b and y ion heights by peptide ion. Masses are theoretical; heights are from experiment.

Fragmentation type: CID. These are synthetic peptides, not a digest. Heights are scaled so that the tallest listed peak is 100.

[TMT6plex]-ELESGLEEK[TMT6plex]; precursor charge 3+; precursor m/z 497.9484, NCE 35
peak 253.163 I=1 = y2^2 / peak 317.684 I=3 = y3^2 / peak 359.213 I=2 = b1 / peak 374.226 I=2 = y4^2 / peak 376.276 I=84 = y1
peak 402.737 I=2 = y5^2 / peak 446.253 I=4 = y6^2 / peak 472.297 I=10 = b2 / peak 505.318 I=78 = y2 / peak 510.774 I=2 = y7^2
peak 567.316 I=2 = y8^2 / peak 601.339 I=6 = b3 / peak 634.361 I=100 = y3 / peak 745.393 I=20 = b5 / peak 747.445 I=3 = y4
peak 858.477 I=10 = b6

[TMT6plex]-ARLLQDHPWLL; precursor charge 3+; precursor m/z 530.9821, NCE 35
peak 245.186 I=8 = y2 / peak 285.700 I=5 = b3^2 / peak 454.735 I=3 = y7^2 / peak 463.785 I=100 = b6^2 / peak 532.314 I=12 = b7^2
peak 580.841 I=8 = b8^2 / peak 665.377 I=3 = y5 / peak 673.880 I=47 = b9^2 / peak 730.422 I=18 = b10^2 / peak 926.562 I=5 = b6

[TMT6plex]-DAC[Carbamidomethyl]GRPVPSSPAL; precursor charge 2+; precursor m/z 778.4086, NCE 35
peak 300.192 I=34 = y3 / peak 345.197 I=62 = b1 / peak 387.224 I=15 = y4 / peak 416.234 I=18 = b2 / peak 443.724 I=5 = b6^2
peak 474.256 I=1 = y5 / peak 493.258 I=24 = b7^2 / peak 541.784 I=15 = b8^2 / peak 570.795 I=4 = y11^2 / peak 571.309 I=72 = y6
peak 576.265 I=31 = b3 / peak 585.300 I=22 = b9^2 / peak 606.314 I=9 = y12^2 / peak 628.816 I=50 = b10^2 / peak 633.286 I=14 = b4
peak 670.377 I=4 = y7 / peak 677.343 I=39 = b11^2 / peak 712.861 I=81 = b12^2 / peak 767.430 I=2 = y8 / peak 789.388 I=39 = b5
peak 886.440 I=5 = b6 / peak 923.531 I=8 = y9 / peak 980.552 I=28 = y10 / peak 985.509 I=78 = b7 / peak 1082.561 I=2 = b8
peak 1140.583 I=31 = y11 / peak 1169.594 I=11 = b9 / peak 1211.620 I=100 = y12 / peak 1256.625 I=35 = b10 / peak 1424.715 I=1 = b12

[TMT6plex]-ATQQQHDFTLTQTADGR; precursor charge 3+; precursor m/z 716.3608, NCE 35
peak 232.140 I=22 = y2 / peak 301.207 I=3 = b1 / peak 347.167 I=4 = y3 / peak 402.255 I=4 = b2 / peak 418.204 I=5 = y4
peak 462.248 I=23 = b6^2 / peak 519.762 I=100 = b7^2 / peak 530.314 I=11 = b3 / peak 593.296 I=28 = b8^2 / peak 612.796 I=2 = y11^2
peak 643.820 I=31 = b9^2 / peak 647.311 I=13 = y6 / peak 658.372 I=18 = b4 / peak 681.326 I=14 = y12^2 / peak 700.362 I=16 = b10^2
peak 748.358 I=46 = y7 / peak 750.886 I=10 = b11^2 / peak 786.431 I=42 = b5 / peak 809.384 I=1 = y14^2 / peak 814.915 I=14 = b12^2
peak 861.442 I=27 = y8 / peak 865.439 I=6 = b13^2 / peak 900.958 I=4 = b14^2 / peak 923.490 I=5 = b6 / peak 958.471 I=70 = b15^2
peak 962.490 I=33 = y9 / peak 986.982 I=2 = b16^2 / peak 1038.517 I=3 = b7 / peak 1109.559 I=29 = y10 / peak 1185.585 I=2 = b8
peak 1224.585 I=23 = y11 / peak 1361.644 I=5 = y12 / peak 1399.717 I=2 = b10

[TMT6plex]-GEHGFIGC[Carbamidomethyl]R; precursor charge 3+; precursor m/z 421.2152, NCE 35
peak 175.119 I=2 = y1 / peak 253.131 I=3 = y4^2 / peak 277.150 I=71 = b3^2 / peak 287.192 I=1 = b1 / peak 305.661 I=100 = b4^2
peak 326.665 I=1 = y5^2 / peak 335.150 I=2 = y2 / peak 355.176 I=1 = y6^2 / peak 379.195 I=78 = b5^2 / peak 392.171 I=79 = y3
peak 416.234 I=30 = b2 / peak 435.737 I=11 = b6^2 / peak 464.248 I=4 = b7^2 / peak 488.227 I=1 = y8^2 / peak 505.255 I=93 = y4
peak 544.263 I=3 = b8^2 / peak 553.293 I=26 = b3 / peak 610.315 I=18 = b4 / peak 652.324 I=27 = y5 / peak 709.345 I=50 = y6
peak 757.383 I=5 = b5

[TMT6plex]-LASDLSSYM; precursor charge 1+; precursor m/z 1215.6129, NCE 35
peak 343.254 I=2 = b1 / peak 414.291 I=9 = b2 / peak 501.323 I=5 = b3 / peak 616.350 I=100 = b4 / peak 729.434 I=39 = b5
peak 816.466 I=44 = b6 / peak 873.366 I=6 = y8 / peak 903.498 I=37 = b7 / peak 1066.562 I=38 = b8

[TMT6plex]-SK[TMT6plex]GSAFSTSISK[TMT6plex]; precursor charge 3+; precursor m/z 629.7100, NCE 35
peak 288.700 I=1 = y3^2 / peak 317.202 I=3 = b1 / peak 337.734 I=4 = b2^2 / peak 366.244 I=3 = b3^2 / peak 376.276 I=30 = y1
peak 409.760 I=19 = b4^2 / peak 445.279 I=46 = b5^2 / peak 463.308 I=100 = y2 / peak 499.790 I=2 = y7^2 / peak 518.813 I=78 = b6^2
peak 535.308 I=2 = y8^2 / peak 562.329 I=70 = b7^2 / peak 576.392 I=46 = y3 / peak 578.824 I=2 = y9^2 / peak 607.335 I=16 = y10^2
peak 612.853 I=49 = b8^2 / peak 656.369 I=88 = b9^2 / peak 663.424 I=51 = y4 / peak 674.460 I=6 = b2 / peak 712.911 I=37 = b10^2
peak 731.482 I=3 = b3 / peak 756.427 I=18 = b11^2 / peak 764.472 I=34 = y5 / peak 785.964 I=9 = y11^2 / peak 818.514 I=3 = b4
peak 851.504 I=33 = y6 / peak 889.551 I=6 = b5 / peak 998.572 I=12 = y7 / peak 1036.619 I=5 = b6 / peak 1069.609 I=3 = y8
peak 1123.651 I=3 = b7 / peak 1156.641 I=1 = y9 / peak 1213.663 I=3 = y10 / peak 1224.699 I=1 = b8 / peak 1311.731 I=1 = b9
peak 1424.815 I=1 = b10

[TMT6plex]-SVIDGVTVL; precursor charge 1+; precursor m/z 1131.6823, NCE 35
peak 416.271 I=9 = b2 / peak 529.355 I=11 = b3 / peak 644.382 I=100 = b4 / peak 701.403 I=25 = b5 / peak 800.472 I=71 = b6
peak 901.519 I=43 = b7 / peak 1000.588 I=65 = b8

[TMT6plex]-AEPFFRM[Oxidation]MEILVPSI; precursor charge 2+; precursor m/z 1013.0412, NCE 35
peak 301.207 I=1 = b1 / peak 316.187 I=3 = y3 / peak 415.255 I=4 = y4 / peak 430.250 I=4 = b2 / peak 527.303 I=5 = b3
peak 528.339 I=2 = y5 / peak 628.312 I=1 = b8^2 / peak 641.423 I=2 = y6 / peak 692.833 I=6 = b9^2 / peak 749.375 I=12 = b10^2
peak 770.466 I=1 = y7 / peak 805.917 I=54 = b11^2 / peak 821.440 I=2 = b5 / peak 855.451 I=100 = b12^2 / peak 862.941 I=2 = y14^2
peak 903.978 I=2 = b13^2 / peak 947.494 I=11 = b14^2 / peak 977.541 I=2 = b6 / peak 1497.743 I=1 = b10 / peak 1595.832 I=2 = y13
peak 1610.827 I=2 = b11 / peak 1709.896 I=12 = b12

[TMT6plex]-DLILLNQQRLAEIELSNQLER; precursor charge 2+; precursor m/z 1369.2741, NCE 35
peak 458.281 I=2 = b2 / peak 571.365 I=5 = b3 / peak 659.347 I=1 = y5 / peak 684.449 I=4 = b4 / peak 746.379 I=1 = y6
peak 797.533 I=3 = b5 / peak 859.463 I=9 = y7 / peak 911.576 I=3 = b6 / peak 940.046 I=2 = b14^2 / peak 988.506 I=3 = y8
peak 1027.553 I=1 = y17^2 / peak 1039.635 I=3 = b7 / peak 1084.095 I=2 = y18^2 / peak 1097.126 I=2 = b17^2 / peak 1101.590 I=11 = y9
peak 1140.637 I=2 = y19^2 / peak 1161.155 I=1 = b18^2 / peak 1197.179 I=100 = y20^2 / peak 1217.697 I=2 = b19^2 / peak 1230.632 I=2 = y10
peak 1282.218 I=7 = b20^2 / peak 1301.670 I=3 = y11 / peak 1323.795 I=2 = b9 / peak 1414.754 I=5 = y12 / peak 1436.879 I=1 = b10
peak 1507.916 I=1 = b11 / peak 1570.855 I=2 = y13 / peak 1636.958 I=10 = b12 / peak 1750.042 I=3 = b13 / peak 1879.085 I=9 = b14
peak 1992.169 I=2 = b15

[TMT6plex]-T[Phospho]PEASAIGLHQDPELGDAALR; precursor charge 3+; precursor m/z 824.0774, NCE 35
peak 288.203 I=1 = y2 / peak 301.666 I=3 = y6^2 / peak 359.240 I=2 = y3 / peak 411.184 I=22 = b1 / peak 430.277 I=18 = y4
peak 471.256 I=2 = y9^2 / peak 508.237 I=2 = b2 / peak 528.770 I=1 = y10^2 / peak 545.304 I=3 = y5 / peak 592.799 I=3 = y11^2
peak 602.326 I=9 = y6 / peak 637.280 I=6 = b3 / peak 643.821 I=14 = b10^2 / peak 661.328 I=25 = y12^2 / peak 707.850 I=18 = b11^2
peak 708.317 I=11 = b4 / peak 715.410 I=15 = y7 / peak 717.870 I=12 = y13^2 / peak 746.381 I=8 = y14^2 / peak 765.364 I=65 = b12^2
peak 795.349 I=16 = b5 / peak 802.923 I=100 = y15^2 / peak 813.890 I=4 = b13^2 / peak 838.442 I=5 = y16^2 / peak 844.452 I=3 = y8
peak 866.386 I=5 = b6 / peak 878.411 I=7 = b14^2 / peak 881.958 I=7 = y17^2 / peak 917.476 I=11 = y18^2 / peak 934.953 I=7 = b15^2
peak 941.505 I=100 = y9 / peak 963.464 I=3 = b16^2 / peak 979.470 I=8 = b7 / peak 981.998 I=4 = y19^2 / peak 1020.977 I=20 = b17^2
peak 1030.524 I=98 = y20^2 / peak 1036.491 I=8 = b8 / peak 1056.532 I=26 = y10 / peak 1092.015 I=4 = b19^2 / peak 1148.557 I=8 = b20^2
peak 1149.575 I=18 = b9 / peak 1184.591 I=17 = y11 / peak 1286.634 I=2 = b10 / peak 1321.650 I=8 = y12 / peak 1491.755 I=8 = y14

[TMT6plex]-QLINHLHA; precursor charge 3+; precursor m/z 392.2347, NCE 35
peak 227.114 I=10 = y2 / peak 239.132 I=10 = y4^2 / peak 296.154 I=18 = y5^2 / peak 340.198 I=14 = y3 / peak 358.229 I=30 = b1
peak 409.238 I=2 = y7^2 / peak 418.253 I=26 = b5^2 / peak 471.313 I=100 = b2 / peak 474.795 I=40 = b6^2 / peak 477.257 I=21 = y4
peak 543.325 I=34 = b7^2 / peak 584.397 I=18 = b3 / peak 591.300 I=72 = y5 / peak 698.440 I=10 = b4 / peak 704.384 I=2 = y6
peak 948.583 I=3 = b6

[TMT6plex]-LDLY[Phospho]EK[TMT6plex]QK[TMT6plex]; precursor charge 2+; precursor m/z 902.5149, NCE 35
peak 343.254 I=16 = b1 / peak 376.276 I=39 = y1 / peak 458.281 I=100 = b2 / peak 495.821 I=3 = y4^2 / peak 504.334 I=14 = y2
peak 571.365 I=12 = b3 / peak 617.336 I=2 = y5^2 / peak 673.878 I=90 = y6^2 / peak 714.881 I=15 = b7^2 / peak 731.391 I=42 = y7^2
peak 814.395 I=42 = b4 / peak 861.592 I=98 = y3 / peak 943.438 I=38 = b5 / peak 990.635 I=19 = y4 / peak 1233.664 I=18 = y5
peak 1300.695 I=14 = b6 / peak 1346.749 I=75 = y6 / peak 1428.754 I=18 = b7 / peak 1461.776 I=29 = y7

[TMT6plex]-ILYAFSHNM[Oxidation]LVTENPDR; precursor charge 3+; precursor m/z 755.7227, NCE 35
peak 315.646 I=22 = y5^2 / peak 343.254 I=62 = b1 / peak 387.199 I=16 = y3 / peak 415.704 I=19 = y7^2 / peak 456.338 I=6 = b2
peak 501.242 I=38 = y4 / peak 531.303 I=22 = b7^2 / peak 588.324 I=84 = b8^2 / peak 619.402 I=12 = b3 / peak 630.284 I=59 = y5
peak 661.842 I=100 = b9^2 / peak 671.314 I=28 = y11^2 / peak 690.439 I=47 = b4 / peak 714.830 I=12 = y12^2 / peak 718.384 I=41 = b10^2
peak 731.332 I=78 = y6 / peak 767.918 I=44 = b11^2 / peak 788.365 I=3 = y13^2 / peak 818.442 I=6 = b12^2 / peak 823.883 I=6 = y14^2
peak 830.400 I=53 = y7 / peak 837.507 I=28 = b5 / peak 882.963 I=22 = b13^2 / peak 905.415 I=6 = y15^2 / peak 924.539 I=44 = b6
peak 939.985 I=25 = b14^2 / peak 943.484 I=34 = y8 / peak 961.957 I=9 = y16^2 / peak 988.511 I=6 = b15^2 / peak 1046.025 I=41 = b16^2
peak 1061.598 I=9 = b7 / peak 1090.520 I=19 = y9 / peak 1204.563 I=19 = y10